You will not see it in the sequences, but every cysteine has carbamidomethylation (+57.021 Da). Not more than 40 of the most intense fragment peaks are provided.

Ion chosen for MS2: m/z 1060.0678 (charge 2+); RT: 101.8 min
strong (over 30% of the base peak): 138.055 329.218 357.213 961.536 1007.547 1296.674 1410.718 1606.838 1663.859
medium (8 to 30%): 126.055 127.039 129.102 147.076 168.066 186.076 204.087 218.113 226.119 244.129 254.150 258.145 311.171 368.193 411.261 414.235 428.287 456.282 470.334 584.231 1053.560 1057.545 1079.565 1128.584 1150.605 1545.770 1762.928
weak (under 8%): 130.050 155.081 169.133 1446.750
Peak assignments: y1 at 147.076, y2 at 218.113, y9 at 1057.545, y10 at 1128.584, y12 at 1296.674, y13 at 1410.718, y15 at 1606.838, y16 at 1663.859, y17 at 1762.928, b3 at 244.129, b4 at 357.213, b5 at 456.282, y1-NH3 at 130.050, b3-H2O at 226.119, a4 at 329.218, a5 at 428.287, int(GP) at 155.081, int(VGP) at 254.150, int(SGL) at 258.145, int(PVN) at 311.171, int(GPVN) at 368.193
Suggested sequence: VSGLVGPVNPAACRPAELLAQ
How sure: firm
Close rivals: none
Precursor mass error: -2.1 ppm
Share of listed intensity explained: 64%
Bond coverage: 10 of 20
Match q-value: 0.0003
Taxon: Bos taurus
Order not shown by the fragments: V1-G3, P7-V8, P10-A11, C13-L19

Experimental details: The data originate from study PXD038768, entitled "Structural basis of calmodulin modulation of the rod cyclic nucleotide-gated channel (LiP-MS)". organism=Bos taurus. Sample details: material: rod outer segment membranes. Protein cleavage by trypsin. These are HCD spectra acquired on Orbitrap Exploris 480.